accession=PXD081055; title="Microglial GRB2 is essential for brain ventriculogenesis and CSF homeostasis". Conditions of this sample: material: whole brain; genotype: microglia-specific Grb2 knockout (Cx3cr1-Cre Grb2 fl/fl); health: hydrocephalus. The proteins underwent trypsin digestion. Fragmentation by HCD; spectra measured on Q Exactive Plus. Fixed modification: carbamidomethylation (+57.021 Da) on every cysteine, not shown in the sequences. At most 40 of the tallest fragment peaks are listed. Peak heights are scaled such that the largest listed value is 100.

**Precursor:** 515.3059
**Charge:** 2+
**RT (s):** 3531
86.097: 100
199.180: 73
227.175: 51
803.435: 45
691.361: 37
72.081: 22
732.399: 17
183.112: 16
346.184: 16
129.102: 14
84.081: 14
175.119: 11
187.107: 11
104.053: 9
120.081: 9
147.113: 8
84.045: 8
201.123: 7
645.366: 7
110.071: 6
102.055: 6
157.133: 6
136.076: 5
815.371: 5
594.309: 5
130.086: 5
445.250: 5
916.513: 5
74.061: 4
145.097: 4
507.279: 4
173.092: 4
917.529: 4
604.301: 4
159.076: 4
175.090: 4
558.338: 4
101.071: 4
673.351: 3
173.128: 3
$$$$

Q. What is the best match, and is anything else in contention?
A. LLASSINGVR - near certain

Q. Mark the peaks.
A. immonium V at 72.081, immonium L/I at 86.097, int(AS) at 159.076, int(SI-CO) at 173.128, y1 at 175.119, int(SI-H2O) at 183.112, a2 at 199.180, int(SI) at 201.123, b2 at 227.175, y4 at 445.250, y5 at 558.338, y6 at 645.366, y7 at 732.399, y8 at 803.435, y9 at 916.513